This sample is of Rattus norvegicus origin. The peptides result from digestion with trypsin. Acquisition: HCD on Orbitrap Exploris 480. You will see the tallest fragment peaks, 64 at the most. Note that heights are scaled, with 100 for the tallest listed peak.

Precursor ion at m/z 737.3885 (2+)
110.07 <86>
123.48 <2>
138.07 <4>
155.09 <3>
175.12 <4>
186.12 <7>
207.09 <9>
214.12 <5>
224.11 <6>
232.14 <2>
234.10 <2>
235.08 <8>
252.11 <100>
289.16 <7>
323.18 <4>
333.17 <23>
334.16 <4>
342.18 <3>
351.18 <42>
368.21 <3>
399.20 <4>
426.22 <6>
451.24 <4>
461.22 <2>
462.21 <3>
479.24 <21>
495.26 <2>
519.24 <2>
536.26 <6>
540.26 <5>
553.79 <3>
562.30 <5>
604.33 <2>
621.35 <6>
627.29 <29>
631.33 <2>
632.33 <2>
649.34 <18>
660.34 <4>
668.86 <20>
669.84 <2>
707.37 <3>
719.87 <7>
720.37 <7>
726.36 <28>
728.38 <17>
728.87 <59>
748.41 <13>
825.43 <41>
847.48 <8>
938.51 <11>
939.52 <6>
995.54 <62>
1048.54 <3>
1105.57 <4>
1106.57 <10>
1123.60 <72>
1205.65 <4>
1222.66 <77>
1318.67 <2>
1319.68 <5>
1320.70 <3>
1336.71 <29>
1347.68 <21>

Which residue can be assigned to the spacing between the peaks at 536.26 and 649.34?
Taking the difference yields 113.08, in agreement with leucine or isoleucine (L/I), residue mass 113.08.

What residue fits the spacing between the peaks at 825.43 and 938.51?
The gap is 113.08, which matches leucine or isoleucine (L/I), residue mass 113.08.

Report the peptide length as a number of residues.
Peptide length = 14 residues.

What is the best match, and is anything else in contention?
HNVQGIVVSNHGGR
How sure: high, 99%

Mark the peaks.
{"110.07": "imm H", "175.12": "y(1)", "186.12": "int. NV-CO", "214.12": "int. NV", "224.11": "a(2)", "232.14": "y(2)", "234.10": "b(2)-H2O", "235.08": "b(2)-NH3", "252.11": "b(2)", "289.16": "y(3)", "323.18": "a(3)", "333.17": "b(3)-H2O", "342.18": "int. NVQ", "351.18": "b(3)", "399.20": "int. NVQG", "426.22": "y(4)", "451.24": "a(4)", "461.22": "b(4)-H2O", "462.21": "b(4)-NH3", "479.24": "b(4)", "536.26": "b(5)", "540.26": "y(5)", "553.79": "y(11)-NH3(2+)", "562.30": "y(11)(2+)", "621.35": "a(6)", "627.29": "y(6)", "631.33": "b(6)-H2O", "649.34": "b(6)", "660.34": "y(13)-NH3(2+)", "668.86": "y(13)(2+)", "726.36": "y(7)", "728.38": "precursor-H2O(2+)", "728.87": "precursor-NH3(2+)", "748.41": "b(7)", "825.43": "y(8)", "847.48": "b(8)", "938.51": "y(9)", "995.54": "y(10)", "1048.54": "b(10)", "1105.57": "y(11)-H2O", "1106.57": "y(11)-NH3", "1123.60": "y(11)", "1205.65": "y(12)-NH3", "1222.66": "y(12)", "1319.68": "y(13)-NH3", "1336.71": "y(13)"}

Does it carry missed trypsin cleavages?
There are none.